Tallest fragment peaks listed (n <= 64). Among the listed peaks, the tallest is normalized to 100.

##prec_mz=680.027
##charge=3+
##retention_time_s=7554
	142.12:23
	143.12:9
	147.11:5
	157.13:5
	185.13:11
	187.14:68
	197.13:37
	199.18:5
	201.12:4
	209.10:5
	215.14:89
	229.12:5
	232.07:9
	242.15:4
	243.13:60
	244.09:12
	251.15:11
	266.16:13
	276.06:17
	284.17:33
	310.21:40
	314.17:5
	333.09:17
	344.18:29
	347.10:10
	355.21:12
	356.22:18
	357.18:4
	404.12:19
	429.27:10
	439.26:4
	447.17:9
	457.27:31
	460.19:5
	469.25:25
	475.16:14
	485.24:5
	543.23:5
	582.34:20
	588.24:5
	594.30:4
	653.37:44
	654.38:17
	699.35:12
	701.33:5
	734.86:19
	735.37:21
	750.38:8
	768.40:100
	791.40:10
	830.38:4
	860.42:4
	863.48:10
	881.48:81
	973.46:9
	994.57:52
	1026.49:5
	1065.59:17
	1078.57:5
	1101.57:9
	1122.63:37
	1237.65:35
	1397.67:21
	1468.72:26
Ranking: {"ITLEIAC(cam)DGALLDALNAHK": 0.99}
Calculated mass: 2037.0565 Da
Intensity explained: 89%
Protein match: Isoleucine--tRNA ligase (ileS, Q6MKX0)
Protein positions: 993-1011
Taxon: Bdellovibrio bacteriovorus
Neutral mass: 2037.059 Da
Ions assigned:
ion	m/z
y1	147.11
IA-28 internal	157.13
IA internal	185.13
a2	187.14
b2-18	197.13
LD-28 internal	201.12
AH internal	209.10
b2	215.14
LD internal	229.12
AC(cam) internal	232.07
GAL internal	242.15
LE internal	243.13
DGA internal	244.09
y2-18	266.16
C(cam)D internal	276.06
y2	284.17
b3-18	310.21
EIA internal	314.17
C(cam)DG internal	333.09
TLE internal	344.18
AC(cam)D internal	347.10
y3	355.21
LEI internal	356.22
DGAL internal	357.18
AC(cam)DG internal	404.12
a4	429.27
b4-18	439.26
b4	457.27
IAC(cam)D internal	460.19
y4	469.25
y5	582.34
y6	653.37
y13^2	699.35
y14^2	734.86
y14^2 iso1	735.37
y7-18	750.38
y7	768.40
y15^2	791.40
y8-18	863.48
y8	881.48
b9	973.46
y9	994.57
b10-18	1026.49
y10	1065.59
y11	1122.63
y12	1237.65
y13	1397.67
y14	1468.72

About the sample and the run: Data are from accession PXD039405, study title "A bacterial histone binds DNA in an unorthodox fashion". For digestion, trypsin was used. Fragmentation was carried out by HCD.